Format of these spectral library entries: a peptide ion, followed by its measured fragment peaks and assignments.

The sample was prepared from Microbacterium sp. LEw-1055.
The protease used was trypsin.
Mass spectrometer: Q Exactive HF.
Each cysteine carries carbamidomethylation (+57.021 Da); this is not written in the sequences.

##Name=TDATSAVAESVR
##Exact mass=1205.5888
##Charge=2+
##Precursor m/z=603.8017
Peak m/z;Abund;label
86.097;14;
102.056;10;imm. E
129.066;18;
171.076;41;
173.092;11;int(AT)
175.119;38;y1
189.087;41;a2
213.653;16;
217.082;100;b2
242.114;19;
270.109;11;b3-H2O
288.119;46;b3
314.632;12;
561.300;38;y5
660.369;35;y6
818.431;56;y8
919.474;15;
990.523;17;y10
//
Certainty: secure